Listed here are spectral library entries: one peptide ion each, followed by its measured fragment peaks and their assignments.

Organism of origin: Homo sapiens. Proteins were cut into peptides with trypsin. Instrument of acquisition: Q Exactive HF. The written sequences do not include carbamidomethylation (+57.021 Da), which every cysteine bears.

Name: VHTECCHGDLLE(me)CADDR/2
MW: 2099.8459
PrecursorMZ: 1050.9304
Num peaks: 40
166.061 165
175.119 676 y1
209.140 105 a2
220.108 161
237.134 724 b2
290.145 999 y2
338.181 259 b3
405.173 112 y3
467.223 146 b4
476.207 143 y4
636.239 261 y5
779.297 327 y6
787.282 155 b6
804.385 101
892.381 259 y7
896.349 120 a7
924.345 243 b7
932.864 341 y15++
1001.398 209 y16++
1005.464 477 y8
1041.923 225 precursor-H2O++
1042.423 332 precursor-NH3++
1096.387 247 b9
1120.491 120 y9
1177.512 557 y10
1209.476 132 b10
1314.568 306 y11
1322.558 139 b11
1434.535 100
1435.529 121
1465.611 102 b12
1474.600 189 y12
1634.634 201 y13
1763.682 114 y14
1811.730 179
1812.695 150
1864.730 216 y15
1866.686 100
1926.764 114
1927.723 131
Conf.: probable